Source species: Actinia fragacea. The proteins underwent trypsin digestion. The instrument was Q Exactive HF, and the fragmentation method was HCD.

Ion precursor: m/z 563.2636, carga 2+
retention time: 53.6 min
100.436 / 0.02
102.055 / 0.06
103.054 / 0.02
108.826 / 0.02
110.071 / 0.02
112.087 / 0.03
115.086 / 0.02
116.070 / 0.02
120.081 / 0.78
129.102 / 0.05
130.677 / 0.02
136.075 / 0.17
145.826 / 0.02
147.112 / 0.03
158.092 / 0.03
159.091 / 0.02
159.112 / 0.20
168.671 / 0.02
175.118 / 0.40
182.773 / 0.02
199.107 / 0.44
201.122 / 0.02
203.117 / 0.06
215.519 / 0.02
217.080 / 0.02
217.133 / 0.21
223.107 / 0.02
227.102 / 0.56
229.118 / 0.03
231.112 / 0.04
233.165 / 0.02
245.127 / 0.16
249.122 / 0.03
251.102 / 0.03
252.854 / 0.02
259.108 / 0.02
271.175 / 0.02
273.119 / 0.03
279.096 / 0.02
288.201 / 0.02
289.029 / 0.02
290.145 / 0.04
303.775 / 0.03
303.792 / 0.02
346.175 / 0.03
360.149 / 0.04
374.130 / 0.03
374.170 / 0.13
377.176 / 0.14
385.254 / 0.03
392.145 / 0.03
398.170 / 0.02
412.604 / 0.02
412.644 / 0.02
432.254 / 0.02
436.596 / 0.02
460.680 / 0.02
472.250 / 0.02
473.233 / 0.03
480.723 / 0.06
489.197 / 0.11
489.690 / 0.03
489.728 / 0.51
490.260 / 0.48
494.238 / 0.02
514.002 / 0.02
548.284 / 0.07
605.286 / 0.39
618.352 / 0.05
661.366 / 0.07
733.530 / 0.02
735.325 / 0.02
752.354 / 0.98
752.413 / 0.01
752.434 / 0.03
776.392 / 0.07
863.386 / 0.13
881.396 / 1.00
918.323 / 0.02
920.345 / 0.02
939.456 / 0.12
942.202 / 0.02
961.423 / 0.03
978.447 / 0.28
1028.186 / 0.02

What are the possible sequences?
FPEFDLSDR
Match probability: 99%

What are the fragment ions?
102.055 (imm. E); 112.087 (imm. R-NH3); 120.081 (imm. F); 158.092 (y1-NH3); 175.118 (y1); 199.107 (internal PE-CO); 201.122 (internal LS); 217.133 (a2); 227.102 (internal PE); 229.118 (internal DL); 245.127 (b2); 273.119 (y2-NH3); 290.145 (y2); 346.175 (a3); 360.149 (y3-NH3); 374.130 (internal EFD-H2O); 374.170 (b3); 377.176 (y3); 392.145 (internal EFD); 472.250 (y4-H2O); 473.233 (y4-NH3); 480.723 (y8-H2O^2); 489.197 (internal PEFD); 489.728 (y8^2); 490.260 (y4); 605.286 (y5); 735.325 (y6-NH3); 752.354 (y6); 863.386 (y7-H2O); 881.396 (y7); 961.423 (y8-NH3); 978.447 (y8)

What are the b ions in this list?
b2 and b3.

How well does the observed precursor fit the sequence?
The calculated m/z equals 563.2642; accordingly, the error equals -1.1 ppm.

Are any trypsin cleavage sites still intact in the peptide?
Zero missed sites.

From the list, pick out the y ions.
y1, y2, y3, y4, y5, y6, y7 and y8.